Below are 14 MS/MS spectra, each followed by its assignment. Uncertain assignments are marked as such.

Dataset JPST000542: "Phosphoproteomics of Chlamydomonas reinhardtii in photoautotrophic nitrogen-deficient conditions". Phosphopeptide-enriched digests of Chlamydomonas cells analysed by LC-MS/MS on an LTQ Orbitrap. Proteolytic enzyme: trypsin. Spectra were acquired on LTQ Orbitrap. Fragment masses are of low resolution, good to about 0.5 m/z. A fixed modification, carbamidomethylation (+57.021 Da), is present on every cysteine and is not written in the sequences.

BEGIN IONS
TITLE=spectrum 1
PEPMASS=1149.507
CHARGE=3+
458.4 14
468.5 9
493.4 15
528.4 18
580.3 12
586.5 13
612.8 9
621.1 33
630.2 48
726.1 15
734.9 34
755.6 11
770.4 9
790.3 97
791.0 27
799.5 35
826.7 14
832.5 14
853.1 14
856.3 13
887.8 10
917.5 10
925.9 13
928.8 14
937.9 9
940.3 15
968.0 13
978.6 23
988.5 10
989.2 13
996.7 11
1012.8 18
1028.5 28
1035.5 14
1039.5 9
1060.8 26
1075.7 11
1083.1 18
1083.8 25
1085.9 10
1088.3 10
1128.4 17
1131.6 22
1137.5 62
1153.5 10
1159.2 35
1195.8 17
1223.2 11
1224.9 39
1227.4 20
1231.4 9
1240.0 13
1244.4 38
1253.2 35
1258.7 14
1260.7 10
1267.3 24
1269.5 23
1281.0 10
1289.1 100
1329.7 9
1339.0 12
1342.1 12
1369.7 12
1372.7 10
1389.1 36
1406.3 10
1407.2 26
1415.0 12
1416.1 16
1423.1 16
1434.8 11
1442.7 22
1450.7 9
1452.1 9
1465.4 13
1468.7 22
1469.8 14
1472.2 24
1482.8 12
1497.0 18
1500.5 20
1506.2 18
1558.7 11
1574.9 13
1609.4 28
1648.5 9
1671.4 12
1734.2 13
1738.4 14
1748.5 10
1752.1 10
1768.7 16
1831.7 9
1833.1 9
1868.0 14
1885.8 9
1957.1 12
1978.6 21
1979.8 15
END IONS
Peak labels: y5 (493.4); y6 (580.3); y12^2 (630.2); y14^2 (734.9); b16-H3PO4^2 (770.4); y15^2 (799.5); y16^2 (856.3); y18^2 (989.2); y19^2 or y30^3 (1039.5); y22-H2O^2 (1159.2); y23^2 (1224.9); y24^2 (1253.2); y12 (1258.7); y25^2 or y26-H3PO4^2 (1289.1); b14 or b26^2 (1369.7); b15-H3PO4 (1372.7); y27^2 (1389.1); y14-H2O (1450.7); y14 (1468.7); y14+i (1469.8); y28^2 (1472.2); b29^2 (1506.2)
Top hit: TETATS[Phospho]TVAGLEGATS[Phospho]VLEPLPVHTDESGDSSK (uncertain); alternatively T[Phospho]ETATSTVAGLEGATS[Phospho]VLEPLPVHTDESGDSSK (outside chance); alternatively TET[Phospho]ATSTVAGLEGATS[Phospho]VLEPLPVHTDESGDSSK (outside chance); alternatively TETATST[Phospho]VAGLEGATS[Phospho]VLEPLPVHTDESGDSSK (outside chance)

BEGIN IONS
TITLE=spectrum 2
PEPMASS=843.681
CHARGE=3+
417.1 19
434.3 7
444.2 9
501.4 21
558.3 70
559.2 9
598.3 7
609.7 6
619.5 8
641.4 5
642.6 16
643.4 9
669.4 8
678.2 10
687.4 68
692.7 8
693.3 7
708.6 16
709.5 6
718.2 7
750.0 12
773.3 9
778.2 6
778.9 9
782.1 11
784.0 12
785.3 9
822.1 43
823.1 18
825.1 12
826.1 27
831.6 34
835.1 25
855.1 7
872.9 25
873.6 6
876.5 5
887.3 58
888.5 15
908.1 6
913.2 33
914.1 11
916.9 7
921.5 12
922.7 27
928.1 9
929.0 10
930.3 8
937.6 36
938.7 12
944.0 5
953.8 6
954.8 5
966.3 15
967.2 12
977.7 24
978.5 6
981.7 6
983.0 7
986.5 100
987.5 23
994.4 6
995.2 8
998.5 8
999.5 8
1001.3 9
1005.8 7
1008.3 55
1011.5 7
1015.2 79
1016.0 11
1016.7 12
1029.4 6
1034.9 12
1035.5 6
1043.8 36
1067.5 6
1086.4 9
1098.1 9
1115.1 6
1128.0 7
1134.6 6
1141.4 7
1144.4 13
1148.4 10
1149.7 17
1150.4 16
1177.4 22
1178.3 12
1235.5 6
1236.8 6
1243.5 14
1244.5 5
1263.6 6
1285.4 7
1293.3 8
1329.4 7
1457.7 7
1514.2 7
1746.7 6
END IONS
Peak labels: y4 (444.2); y5 (501.4); y6 (558.3); y6+i (559.2); b10-H3PO4^2 (598.3); y7-H2O (669.4); y7 (687.4); b12-H3PO4^2 (708.6); b13-H3PO4^2 (773.3); b13^2 (822.1); b15-H3PO4^2 (872.9); y9 (887.3); y9+i (888.5); b16-H3PO4^2 (937.6); y17^2 (944.0); b17-H3PO4^2 (966.3); b16-H2O^2 (977.7); b16^2 (986.5); b18-H3PO4^2 (994.4); y10-H2O (998.5); b8 (1001.3); y18^2 (1008.3); b17^2 (1015.2); y10 (1016.7); b18^2 (1043.8); b20^2 (1149.7)
Top hit: S[Phospho]M[Oxidation]SIKNPM[Oxidation]YEGYESLEGGPDGR (uncertain); alternatively SM[Oxidation]S[Phospho]IKNPM[Oxidation]YEGYESLEGGPDGR (uncertain)

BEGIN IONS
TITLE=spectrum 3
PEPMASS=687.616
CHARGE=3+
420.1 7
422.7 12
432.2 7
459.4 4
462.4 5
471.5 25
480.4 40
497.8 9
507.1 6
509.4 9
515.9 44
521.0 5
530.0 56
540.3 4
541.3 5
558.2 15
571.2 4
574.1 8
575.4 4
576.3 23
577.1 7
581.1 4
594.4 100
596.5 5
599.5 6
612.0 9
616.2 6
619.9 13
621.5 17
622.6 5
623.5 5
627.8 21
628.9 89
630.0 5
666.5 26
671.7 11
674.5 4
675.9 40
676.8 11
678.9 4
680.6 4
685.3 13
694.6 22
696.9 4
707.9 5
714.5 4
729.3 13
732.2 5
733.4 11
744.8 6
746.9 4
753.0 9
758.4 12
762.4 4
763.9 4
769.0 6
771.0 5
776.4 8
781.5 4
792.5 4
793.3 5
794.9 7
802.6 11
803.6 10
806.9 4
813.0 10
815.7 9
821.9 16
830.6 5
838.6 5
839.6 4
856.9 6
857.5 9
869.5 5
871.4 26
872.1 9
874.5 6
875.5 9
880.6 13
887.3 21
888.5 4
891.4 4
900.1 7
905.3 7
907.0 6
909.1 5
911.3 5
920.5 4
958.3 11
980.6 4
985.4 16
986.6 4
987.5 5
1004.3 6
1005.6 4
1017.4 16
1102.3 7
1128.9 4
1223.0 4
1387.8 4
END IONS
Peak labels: y4 (420.1); b7^2 (422.7); b8^2 (480.4); y5 (507.1); b9^2 (530.0); y6-H2O (576.3); y6-H2O+i (577.1); b10^2 or y6 (594.4); b11-H3PO4^2 (628.9); b12-H3PO4^2 (685.3); b13-H3PO4^2 (729.3); y13^2 (733.4); y14-H3PO4^2 (753.0); y8-H3PO4 (776.4); b15-H3PO4^2 (815.7); y8 (874.5); b16-H3PO4^2 (880.6); b17-H3PO4^2 (909.1); b17^2 (958.3)
Top hit: [Acetyl]-AHAHHTM[Oxidation]DVES[Phospho]LSSSEGK (uncertain); alternatively [Acetyl]-AHAHHTM[Oxidation]DVESLS[Phospho]SSEGK (uncertain); alternatively [Acetyl]-AHAHHTM[Oxidation]DVESLSS[Phospho]SEGK (outside chance)

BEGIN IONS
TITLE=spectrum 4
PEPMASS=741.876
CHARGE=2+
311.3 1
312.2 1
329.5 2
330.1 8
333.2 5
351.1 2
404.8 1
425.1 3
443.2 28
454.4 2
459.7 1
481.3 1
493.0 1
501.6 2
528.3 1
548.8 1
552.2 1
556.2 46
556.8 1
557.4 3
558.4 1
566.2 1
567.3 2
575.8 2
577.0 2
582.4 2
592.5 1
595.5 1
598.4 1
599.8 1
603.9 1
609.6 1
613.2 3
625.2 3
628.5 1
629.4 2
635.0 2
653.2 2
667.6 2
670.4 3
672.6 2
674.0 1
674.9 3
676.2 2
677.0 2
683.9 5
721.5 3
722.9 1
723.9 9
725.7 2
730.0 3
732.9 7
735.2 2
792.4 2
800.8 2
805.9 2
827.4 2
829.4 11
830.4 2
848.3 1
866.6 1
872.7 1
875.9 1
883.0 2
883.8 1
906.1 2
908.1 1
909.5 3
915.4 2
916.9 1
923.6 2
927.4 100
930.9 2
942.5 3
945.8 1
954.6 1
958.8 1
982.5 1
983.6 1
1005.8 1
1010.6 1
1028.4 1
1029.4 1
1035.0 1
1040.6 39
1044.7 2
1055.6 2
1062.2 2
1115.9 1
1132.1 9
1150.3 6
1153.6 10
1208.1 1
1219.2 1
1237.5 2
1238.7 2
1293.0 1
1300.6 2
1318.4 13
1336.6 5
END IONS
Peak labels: b3 (330.1); y3 (333.2); b4-H2O (425.1); b4 (443.2); b5 (556.2); p-H2O^2 (732.9); y9-H3PO4 (829.4); y9-H2O (909.5); y9 (927.4); y10-H3PO4 (942.5); y10 (1040.6); y11-H3PO4 (1055.6); y11 (1153.6); b13 (1336.6)
Top hit: [Acetyl]-STVLLPSGS[Phospho]SVSVK (uncertain); alternatively [Acetyl]-STVLLPSGSS[Phospho]VSVK (outside chance); alternatively [Acetyl]-STVLLPS[Phospho]GSSVSVK (outside chance)

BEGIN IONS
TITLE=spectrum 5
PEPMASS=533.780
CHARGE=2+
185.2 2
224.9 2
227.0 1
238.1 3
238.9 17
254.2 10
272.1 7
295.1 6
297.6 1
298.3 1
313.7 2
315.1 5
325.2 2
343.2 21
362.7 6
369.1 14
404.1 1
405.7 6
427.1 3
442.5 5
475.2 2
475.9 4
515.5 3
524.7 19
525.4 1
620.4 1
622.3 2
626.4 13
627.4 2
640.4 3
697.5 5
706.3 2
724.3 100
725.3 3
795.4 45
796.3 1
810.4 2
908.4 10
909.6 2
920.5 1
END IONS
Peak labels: b3-H2O (254.2); b3 (272.1); a4 (315.1); b4-H2O (325.2); b4 (343.2); y6^2 (362.7); y8-H3PO4^2 (405.7); y3 (427.1); p-H2O^2 (524.7); b7-H2O (622.3); y6-H3PO4 (626.4); y6-H3PO4+i (627.4); b7 (640.4); y7-H3PO4 (697.5); y6-H2O (706.3); y6 (724.3); y6+i (725.3); y7 (795.4); y7+i (796.3); y8-H3PO4 (810.4); y8 (908.4); y8+i (909.6)
Top hit: ASIAPSLS[Phospho]LK (probable)
Chemical formula: C44H80N11O17P; Order taken from the database: A1-S2, P5-L7, S8-K10

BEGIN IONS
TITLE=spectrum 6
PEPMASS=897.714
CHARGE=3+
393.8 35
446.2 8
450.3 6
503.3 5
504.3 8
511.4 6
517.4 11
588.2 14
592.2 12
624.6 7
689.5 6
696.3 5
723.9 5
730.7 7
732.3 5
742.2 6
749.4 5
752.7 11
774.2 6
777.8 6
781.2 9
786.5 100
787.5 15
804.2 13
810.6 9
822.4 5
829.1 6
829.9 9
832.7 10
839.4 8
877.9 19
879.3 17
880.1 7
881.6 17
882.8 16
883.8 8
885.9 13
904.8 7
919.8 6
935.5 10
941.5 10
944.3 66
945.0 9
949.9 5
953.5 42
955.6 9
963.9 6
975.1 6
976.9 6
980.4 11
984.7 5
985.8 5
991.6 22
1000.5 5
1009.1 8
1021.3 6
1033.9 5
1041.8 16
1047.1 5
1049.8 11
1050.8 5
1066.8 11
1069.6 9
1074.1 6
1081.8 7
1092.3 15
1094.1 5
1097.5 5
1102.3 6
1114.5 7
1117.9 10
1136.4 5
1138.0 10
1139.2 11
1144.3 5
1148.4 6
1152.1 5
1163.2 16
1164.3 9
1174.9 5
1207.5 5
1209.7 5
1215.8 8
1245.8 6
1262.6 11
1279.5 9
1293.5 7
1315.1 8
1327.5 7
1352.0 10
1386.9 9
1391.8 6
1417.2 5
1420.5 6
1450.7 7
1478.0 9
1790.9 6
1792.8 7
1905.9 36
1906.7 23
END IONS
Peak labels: y9^2 (393.8); y10^2 (450.3); b6-H2O (503.3); y5 (504.3); b7 (592.2); y8 (689.5); b16^2 (696.3); y9 (786.5); y9+i (787.5); b18-H3PO4^2 or b10-NH3 (804.2); y10-H2O (881.6); b20-H2O^2 or y20-H3PO4^2 (944.3); b20^2 (953.5); b13 (1092.3); y25-H2O^2 or b14 (1163.2); b27^2 (1215.8); b15 (1262.6); b16 (1391.8); b19 (1792.8); b20 (1905.9); b20+i (1906.7)
Top hit: GGAYGDAGGDAAEAVES[Phospho]FSLPGGANGASR (favoured); alternatively GGAYGDAGGDAAEAVESFS[Phospho]LPGGANGASR (outside chance)

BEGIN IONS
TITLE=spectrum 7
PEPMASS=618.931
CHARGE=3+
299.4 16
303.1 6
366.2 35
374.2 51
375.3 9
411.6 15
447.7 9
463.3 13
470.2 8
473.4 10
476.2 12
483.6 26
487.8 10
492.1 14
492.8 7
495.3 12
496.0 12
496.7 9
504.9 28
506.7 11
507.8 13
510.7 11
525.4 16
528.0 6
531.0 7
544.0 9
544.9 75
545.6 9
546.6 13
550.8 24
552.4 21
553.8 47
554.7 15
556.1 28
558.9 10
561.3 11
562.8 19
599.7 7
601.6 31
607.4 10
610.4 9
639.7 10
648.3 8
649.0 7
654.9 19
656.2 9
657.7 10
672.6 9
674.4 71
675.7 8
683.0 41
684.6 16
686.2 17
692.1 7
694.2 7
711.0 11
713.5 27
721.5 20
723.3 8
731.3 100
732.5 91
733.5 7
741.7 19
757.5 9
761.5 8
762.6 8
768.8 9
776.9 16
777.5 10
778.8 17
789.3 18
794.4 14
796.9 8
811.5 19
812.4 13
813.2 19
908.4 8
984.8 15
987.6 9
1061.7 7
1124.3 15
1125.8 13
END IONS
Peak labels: y3 (303.1); y9^2 (366.2); y4 (374.2); y4+i (375.3); y5 (473.4); y12^2 (487.8); b11-H2O^2 (553.8); b11^2 (562.8); b14-H3PO4^2 (599.7); b14^2 (648.3); y8 (674.4); b15-H2O^2 (683.0); b6 (723.3); y9 (731.3); y17^2 (757.5); b17^2 (776.9); b7 (794.4); y13 (1061.7); b11 (1124.3)
Top hit: SSS[Phospho]PM[Oxidation]HASSGVGGGSVAAGR (favoured); alternatively SS[Phospho]SPM[Oxidation]HASSGVGGGSVAAGR (outside chance); alternatively S[Phospho]SSPM[Oxidation]HASSGVGGGSVAAGR (outside chance)

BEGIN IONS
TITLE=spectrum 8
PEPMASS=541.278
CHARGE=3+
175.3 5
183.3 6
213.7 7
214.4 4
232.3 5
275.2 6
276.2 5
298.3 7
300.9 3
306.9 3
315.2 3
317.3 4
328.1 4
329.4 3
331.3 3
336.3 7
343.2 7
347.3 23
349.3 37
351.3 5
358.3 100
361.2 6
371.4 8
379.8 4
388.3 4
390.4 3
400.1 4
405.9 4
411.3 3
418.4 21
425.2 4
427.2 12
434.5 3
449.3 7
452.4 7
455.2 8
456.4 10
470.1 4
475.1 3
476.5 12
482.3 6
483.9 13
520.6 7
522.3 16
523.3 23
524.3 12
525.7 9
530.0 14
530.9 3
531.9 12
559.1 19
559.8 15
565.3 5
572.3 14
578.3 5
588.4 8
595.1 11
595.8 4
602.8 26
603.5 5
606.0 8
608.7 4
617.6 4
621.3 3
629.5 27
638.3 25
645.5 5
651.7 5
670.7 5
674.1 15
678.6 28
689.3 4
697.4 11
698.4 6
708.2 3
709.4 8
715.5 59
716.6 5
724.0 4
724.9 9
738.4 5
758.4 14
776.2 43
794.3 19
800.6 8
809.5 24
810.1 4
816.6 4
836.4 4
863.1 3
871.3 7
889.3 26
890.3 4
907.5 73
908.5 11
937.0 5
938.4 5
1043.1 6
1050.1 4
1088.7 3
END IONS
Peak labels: y1 (175.3); a2 (183.3); y3 (347.3); y7^2 (358.3); y4 (418.4); y9-H2O^2 (456.4); b11^2 (602.8); b12-H2O^2 (629.5); b12^2 (638.3); b13^2 (674.1); y13-H2O^2 or y7-H2O (697.4); y7 (715.5); y7+i (716.6); b7 (794.3); b8-H3PO4 (809.5); b8 (907.5); b8+i (908.5)
Top hit: LPS[Phospho]IDSTLPLSAATR (favoured); alternatively LPSIDS[Phospho]TLPLSAATR (outside chance)

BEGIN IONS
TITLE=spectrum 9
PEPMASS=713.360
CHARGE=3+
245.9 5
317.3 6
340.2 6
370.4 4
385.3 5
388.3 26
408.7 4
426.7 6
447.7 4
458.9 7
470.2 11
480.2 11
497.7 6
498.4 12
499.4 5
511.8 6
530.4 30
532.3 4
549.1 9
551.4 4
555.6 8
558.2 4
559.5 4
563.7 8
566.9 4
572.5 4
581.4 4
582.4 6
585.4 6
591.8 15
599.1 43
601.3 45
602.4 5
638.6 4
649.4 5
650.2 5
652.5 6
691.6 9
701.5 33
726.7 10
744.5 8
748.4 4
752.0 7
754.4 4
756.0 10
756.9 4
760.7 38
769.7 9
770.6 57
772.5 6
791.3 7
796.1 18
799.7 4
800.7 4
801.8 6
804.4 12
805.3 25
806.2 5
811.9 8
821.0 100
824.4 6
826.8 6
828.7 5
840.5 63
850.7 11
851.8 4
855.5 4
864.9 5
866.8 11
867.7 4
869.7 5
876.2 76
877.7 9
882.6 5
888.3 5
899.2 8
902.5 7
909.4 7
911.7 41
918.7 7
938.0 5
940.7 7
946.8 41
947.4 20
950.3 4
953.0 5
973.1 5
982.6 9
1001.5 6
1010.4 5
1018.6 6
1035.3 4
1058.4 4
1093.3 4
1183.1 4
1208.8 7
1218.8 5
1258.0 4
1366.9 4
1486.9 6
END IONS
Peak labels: y3 (317.3); b4 (385.3); y4 (388.3); b5-H2O (480.2); b5 (498.4); b5+i (499.4); y6 (530.4); y11-H2O^2 or y11-NH3^2 (549.1); y7 (601.3); y7+i (602.4); b15-H3PO4^2 (756.0); b14-H2O^2 (760.7); b14^2 (769.7); y15^2 (770.6); b15-H2O^2 (796.1); b15^2 (805.3); y16^2 (821.0); y17-H3PO4^2 (828.7); b16^2 (840.5); b17-H2O^2 (866.8); b17^2 (876.2); y17^2 (877.7); b9 or b18^2 (911.7); b19^2 (946.8); b20^2 (982.6)
Top hit: ASLLLTPSQLM[Oxidation]QS[Phospho]AAAAAAAR (favoured); alternatively ASLLLTPS[Phospho]QLM[Oxidation]QSAAAAAAAR (outside chance)

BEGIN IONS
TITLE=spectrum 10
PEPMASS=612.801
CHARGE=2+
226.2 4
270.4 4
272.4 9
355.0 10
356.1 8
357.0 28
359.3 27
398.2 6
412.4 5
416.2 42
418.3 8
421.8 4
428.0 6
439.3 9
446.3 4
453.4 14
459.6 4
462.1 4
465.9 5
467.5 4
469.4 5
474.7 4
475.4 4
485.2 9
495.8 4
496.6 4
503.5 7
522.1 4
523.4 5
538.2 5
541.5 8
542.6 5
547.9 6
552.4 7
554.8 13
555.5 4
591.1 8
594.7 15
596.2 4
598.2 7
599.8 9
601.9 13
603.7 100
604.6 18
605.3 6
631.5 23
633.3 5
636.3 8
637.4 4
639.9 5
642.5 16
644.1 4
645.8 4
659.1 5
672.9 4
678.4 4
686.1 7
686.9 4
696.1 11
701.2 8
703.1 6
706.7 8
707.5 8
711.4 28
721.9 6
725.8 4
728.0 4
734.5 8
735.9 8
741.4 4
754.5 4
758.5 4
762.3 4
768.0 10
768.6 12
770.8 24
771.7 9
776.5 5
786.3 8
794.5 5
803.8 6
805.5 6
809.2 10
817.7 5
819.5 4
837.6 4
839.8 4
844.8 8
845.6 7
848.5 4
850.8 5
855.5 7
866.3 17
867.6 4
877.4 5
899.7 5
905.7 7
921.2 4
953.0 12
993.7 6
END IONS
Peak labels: y2 (272.4); y3 (359.3); y4 (416.2); b6-H3PO4 (485.2); b7-H3PO4 (598.2); p-H2O^2 (603.7); y6 (642.5); b7 (696.1); b8-H3PO4 (711.4); y7 (741.4); y8-H2O (794.5); b8 (809.2); b10-H3PO4 (855.5); b9 (866.3)
Top hit: S[Phospho]ASSAVLLGSPR (probable); alternatively SAS[Phospho]SAVLLGSPR (outside chance)
Chemical formula: C48H86N15O20P; Order taken from the database: S1-A5, P11-R12

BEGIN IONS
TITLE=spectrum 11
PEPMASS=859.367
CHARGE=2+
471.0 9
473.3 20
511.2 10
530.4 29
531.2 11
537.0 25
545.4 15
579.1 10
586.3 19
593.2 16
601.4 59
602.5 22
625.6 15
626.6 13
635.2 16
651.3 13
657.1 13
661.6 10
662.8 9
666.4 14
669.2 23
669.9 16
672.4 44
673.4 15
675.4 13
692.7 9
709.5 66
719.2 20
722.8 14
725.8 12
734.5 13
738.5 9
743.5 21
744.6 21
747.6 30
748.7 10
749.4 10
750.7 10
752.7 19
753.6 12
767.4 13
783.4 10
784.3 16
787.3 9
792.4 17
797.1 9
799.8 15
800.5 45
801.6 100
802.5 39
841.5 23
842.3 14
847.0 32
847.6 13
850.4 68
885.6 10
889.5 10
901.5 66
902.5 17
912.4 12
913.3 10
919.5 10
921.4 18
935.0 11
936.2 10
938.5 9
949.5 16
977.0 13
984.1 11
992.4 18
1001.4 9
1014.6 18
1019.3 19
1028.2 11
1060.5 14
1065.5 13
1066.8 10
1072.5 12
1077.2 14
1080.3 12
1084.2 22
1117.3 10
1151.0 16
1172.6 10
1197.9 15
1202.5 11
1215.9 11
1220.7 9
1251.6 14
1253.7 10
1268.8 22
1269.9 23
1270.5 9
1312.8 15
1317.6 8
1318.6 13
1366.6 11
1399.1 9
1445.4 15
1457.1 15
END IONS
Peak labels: y5 (473.3); y6 (530.4); y7 (601.4); y7+i (602.5); y8 (672.4); y8+i (673.4); b7-H3PO4 (719.2); y9 (743.5); y10 (800.5); p-H2O^2 (850.4); y11 (901.5); y11+i (902.5); y12 (1014.6); b11 (1117.3); y15-H3PO4 (1268.8); b15-H3PO4 (1317.6); y15 (1366.6)
Top hit: S[Phospho]PSNAS[Phospho]LTGAAAGGLGAR (uncertain); alternatively S[Phospho]PS[Phospho]NASLTGAAAGGLGAR (outside chance); alternatively SPS[Phospho]NAS[Phospho]LTGAAAGGLGAR (outside chance)

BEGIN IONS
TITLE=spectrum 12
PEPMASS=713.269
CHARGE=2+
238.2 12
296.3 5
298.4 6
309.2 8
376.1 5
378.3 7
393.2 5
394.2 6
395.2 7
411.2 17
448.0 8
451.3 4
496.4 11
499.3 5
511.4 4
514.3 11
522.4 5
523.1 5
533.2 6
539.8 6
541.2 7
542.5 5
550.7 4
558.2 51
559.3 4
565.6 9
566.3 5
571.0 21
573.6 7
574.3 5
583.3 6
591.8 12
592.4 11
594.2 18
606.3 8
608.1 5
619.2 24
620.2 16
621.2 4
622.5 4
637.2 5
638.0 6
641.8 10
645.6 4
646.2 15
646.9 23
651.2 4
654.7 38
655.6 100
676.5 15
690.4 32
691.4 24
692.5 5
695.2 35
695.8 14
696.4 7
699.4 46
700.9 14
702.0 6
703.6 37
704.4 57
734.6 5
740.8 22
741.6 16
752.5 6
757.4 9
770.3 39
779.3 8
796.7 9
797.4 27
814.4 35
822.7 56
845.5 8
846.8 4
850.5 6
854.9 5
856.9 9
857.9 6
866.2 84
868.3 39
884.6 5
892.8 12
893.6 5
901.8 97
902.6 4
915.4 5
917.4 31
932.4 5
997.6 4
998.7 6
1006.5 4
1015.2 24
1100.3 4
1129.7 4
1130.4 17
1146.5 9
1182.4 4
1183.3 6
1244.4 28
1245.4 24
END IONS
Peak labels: y3-H2O (393.2); y3 (411.2); b7-H3PO4 (514.3); y4-NH3 (541.2); y4 (558.2); y4+i (559.3); b7-H2O (594.2); b8-H2O (651.2); p-H2O^2 (704.4); y7 (757.4); b11-H3PO4 (770.3); b10-H2O (779.3); b10 or y8-NH3 (797.4); y8 (814.4); b11 (868.3); y9 (915.4); b12-H3PO4 (917.4); b13 (1130.4); b14-H3PO4 (1146.5); b14 (1244.4); b14+i (1245.4)
Top hit: AAGGS[Phospho]STGGAAFDNY (favoured); alternatively AAGGSS[Phospho]TGGAAFDNY (outside chance)

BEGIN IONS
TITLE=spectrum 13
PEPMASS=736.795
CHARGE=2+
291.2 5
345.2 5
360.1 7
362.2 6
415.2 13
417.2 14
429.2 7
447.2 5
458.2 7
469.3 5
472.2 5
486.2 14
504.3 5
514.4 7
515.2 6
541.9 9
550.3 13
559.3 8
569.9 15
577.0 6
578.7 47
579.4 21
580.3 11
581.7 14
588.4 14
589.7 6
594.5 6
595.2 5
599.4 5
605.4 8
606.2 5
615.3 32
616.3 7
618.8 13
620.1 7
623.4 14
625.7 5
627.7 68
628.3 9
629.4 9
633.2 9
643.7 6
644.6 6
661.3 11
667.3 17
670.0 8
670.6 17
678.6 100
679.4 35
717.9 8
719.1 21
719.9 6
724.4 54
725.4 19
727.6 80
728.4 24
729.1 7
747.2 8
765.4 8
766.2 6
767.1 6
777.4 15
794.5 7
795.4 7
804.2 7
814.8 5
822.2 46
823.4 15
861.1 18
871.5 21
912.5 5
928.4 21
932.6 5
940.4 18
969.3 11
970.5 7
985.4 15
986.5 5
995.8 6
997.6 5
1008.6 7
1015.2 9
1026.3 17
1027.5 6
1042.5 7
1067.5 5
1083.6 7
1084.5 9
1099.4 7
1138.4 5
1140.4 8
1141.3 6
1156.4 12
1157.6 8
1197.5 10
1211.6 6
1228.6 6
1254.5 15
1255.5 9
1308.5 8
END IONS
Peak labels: y3 (291.2); y4-H3PO4 (360.1); a5 (362.2); y5-H3PO4 (417.2); b6-H2O (429.2); b6 (447.2); y4 (458.2); b7-H2O (486.2); b7 (504.3); y13-H3PO4^2 (550.3); y14-H3PO4^2 (578.7); y14^2 (627.7); b8-H2O (633.2); y6-NH3 (661.3); y7-H3PO4 (667.3); y8-H3PO4 (724.4); y8-H3PO4+i (725.4); p-H2O^2 (727.6); y7-H2O (747.2); y7 (765.4); b10-H2O (777.4); y8-H2O (804.2); y8 (822.2); y9-H3PO4 (871.5); y10-H3PO4 (928.4); b11-H2O (940.4); y9 (969.3); y9+i (970.5); y11-H3PO4 (985.4); y11-H3PO4+i (986.5); y10 (1026.3); y12-H3PO4 (1042.5); b13-H3PO4 (1084.5); y13-H3PO4 (1099.4); y12 (1140.4); y14-H3PO4 (1156.4); y13 (1197.5); b15-H3PO4 (1228.6); y14 (1254.5); y14+i (1255.5); b15-H2O (1308.5)
Top hit: AFGGGGGFGSYGS[Phospho]GSK (favoured); alternatively AFGGGGGFGSYGSGS[Phospho]K (outside chance)

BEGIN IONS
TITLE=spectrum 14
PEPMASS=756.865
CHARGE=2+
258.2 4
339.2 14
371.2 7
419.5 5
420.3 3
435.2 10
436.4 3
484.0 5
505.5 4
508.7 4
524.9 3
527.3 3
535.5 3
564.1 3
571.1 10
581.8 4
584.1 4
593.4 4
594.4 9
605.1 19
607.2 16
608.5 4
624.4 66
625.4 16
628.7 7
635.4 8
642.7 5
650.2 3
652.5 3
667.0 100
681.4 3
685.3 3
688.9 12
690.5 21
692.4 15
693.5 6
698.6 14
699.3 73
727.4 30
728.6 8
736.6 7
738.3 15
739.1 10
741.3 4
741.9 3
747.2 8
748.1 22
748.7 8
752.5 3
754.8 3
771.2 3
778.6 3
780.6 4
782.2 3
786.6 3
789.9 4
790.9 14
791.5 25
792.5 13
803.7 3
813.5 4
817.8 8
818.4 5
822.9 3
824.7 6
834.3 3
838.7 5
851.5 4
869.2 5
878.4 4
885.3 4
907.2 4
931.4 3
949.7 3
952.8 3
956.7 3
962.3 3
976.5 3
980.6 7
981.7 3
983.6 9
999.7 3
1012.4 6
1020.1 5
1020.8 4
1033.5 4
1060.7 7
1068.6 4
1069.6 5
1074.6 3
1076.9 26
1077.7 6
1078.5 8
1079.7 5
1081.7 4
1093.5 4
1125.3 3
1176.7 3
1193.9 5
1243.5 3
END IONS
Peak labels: b3-H3PO4 (339.2); y3 (435.2); y3+i (436.4); b5 (607.2); b6-H3PO4 (624.4); b6-H3PO4+i (625.4); y5 (635.4); b7-H3PO4 (681.4); p-H2O^2 (748.1); b8-H3PO4 (780.6); y7 (791.5); y7+i (792.5); b9-H3PO4 (851.5); b8 (878.4); b9-H2O (931.4); b10-H3PO4 (980.6); b10-H3PO4+i (981.7); b10 (1078.5); b11-H3PO4 (1093.5); y11 (1243.5)
Top hit: RLS[Phospho]GLDGVAELM[Oxidation]R (secure)
Chemical formula: C59H106N19O23PS; Order taken from the database: R1-L2, S3-L5, G7-V8, A9-E10, L11-R13